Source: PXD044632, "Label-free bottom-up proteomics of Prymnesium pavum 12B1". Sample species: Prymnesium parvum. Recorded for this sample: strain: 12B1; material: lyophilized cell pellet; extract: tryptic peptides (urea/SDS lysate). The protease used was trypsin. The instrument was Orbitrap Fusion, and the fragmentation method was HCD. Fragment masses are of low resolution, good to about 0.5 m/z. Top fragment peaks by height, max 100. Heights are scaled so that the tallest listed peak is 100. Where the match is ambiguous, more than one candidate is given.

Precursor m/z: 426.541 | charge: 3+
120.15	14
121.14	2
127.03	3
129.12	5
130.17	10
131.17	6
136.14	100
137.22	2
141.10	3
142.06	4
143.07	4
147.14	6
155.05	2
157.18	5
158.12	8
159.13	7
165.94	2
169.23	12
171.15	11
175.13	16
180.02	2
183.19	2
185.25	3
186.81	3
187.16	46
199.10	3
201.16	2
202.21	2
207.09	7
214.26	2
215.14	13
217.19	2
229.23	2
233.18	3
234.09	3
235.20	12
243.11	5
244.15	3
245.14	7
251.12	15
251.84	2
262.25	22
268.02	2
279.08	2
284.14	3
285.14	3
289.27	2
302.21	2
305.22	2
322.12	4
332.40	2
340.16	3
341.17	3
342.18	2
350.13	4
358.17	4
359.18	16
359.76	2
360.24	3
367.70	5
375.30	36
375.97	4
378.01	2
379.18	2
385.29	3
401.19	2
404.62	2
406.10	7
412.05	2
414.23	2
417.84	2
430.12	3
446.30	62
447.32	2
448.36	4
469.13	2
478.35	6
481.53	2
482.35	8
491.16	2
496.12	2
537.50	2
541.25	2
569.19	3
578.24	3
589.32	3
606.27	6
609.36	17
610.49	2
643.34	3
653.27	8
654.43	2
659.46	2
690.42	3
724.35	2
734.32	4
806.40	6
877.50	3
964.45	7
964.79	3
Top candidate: VDVSAYFHPDK
Confidence: 99%
Alternatives: n/a
Mods: none
Theoretical neutral mass: 1276.6088 Da
Matched intensity: 38%
Bond coverage: 8 of 10
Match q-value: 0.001
Order not fixed by the main ion series: V1-D2, F7-H8
Ions assigned:
120.15 imm(F)
129.12 y1-H2O
130.17 y1-NH3
136.14 imm(Y)
147.14 y1
187.16 a2
215.14 b2
245.14 y2-NH3
262.25 y2
341.17 y3-H2O
359.18 y3
643.34 y5
806.40 y6
877.50 y7
964.45 y8